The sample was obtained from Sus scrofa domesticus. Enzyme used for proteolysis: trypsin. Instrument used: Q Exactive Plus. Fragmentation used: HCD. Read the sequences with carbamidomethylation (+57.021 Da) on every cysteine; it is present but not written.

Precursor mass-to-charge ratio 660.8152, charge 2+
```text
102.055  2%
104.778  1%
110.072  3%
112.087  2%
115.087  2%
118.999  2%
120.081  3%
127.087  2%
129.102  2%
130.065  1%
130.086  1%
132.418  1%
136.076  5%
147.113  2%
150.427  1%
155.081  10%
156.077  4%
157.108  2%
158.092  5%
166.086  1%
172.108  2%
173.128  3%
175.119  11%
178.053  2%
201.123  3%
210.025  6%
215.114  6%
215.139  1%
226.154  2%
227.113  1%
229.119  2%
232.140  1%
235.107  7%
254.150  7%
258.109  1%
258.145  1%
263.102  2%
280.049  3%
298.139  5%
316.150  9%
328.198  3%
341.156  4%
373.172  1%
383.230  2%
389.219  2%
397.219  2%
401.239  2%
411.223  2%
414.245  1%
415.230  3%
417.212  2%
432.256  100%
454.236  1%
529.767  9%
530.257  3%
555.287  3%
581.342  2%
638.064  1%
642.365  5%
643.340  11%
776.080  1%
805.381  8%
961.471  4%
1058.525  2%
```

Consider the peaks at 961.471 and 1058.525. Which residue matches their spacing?
The difference is 97.054, which corresponds to proline (P), residue mass 97.053.

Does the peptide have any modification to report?
No.

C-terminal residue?
Histidine (H)

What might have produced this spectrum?
DFPGVYSTINAH
Reliability: secure, 99%

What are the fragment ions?
y1 = 156.077, y2 = 227.113, y3 = 341.156, y4 = 454.236, y5 = 555.287, y7 = 805.381, y9 = 961.471, y10 = 1058.525, y10^2 = 529.767, b2 = 263.102, a2 = 235.107, immonium H = 110.072, immonium F = 120.081, immonium Y = 136.076

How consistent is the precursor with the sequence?
The error is +0.9 ppm, given a calculated m/z of 660.8146.

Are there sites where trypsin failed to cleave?
There are none.

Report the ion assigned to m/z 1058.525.
The signal at m/z 1058.525 is annotated y10: the last 10 residues (PGVYSTINAH), charge 1+.

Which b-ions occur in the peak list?
b2.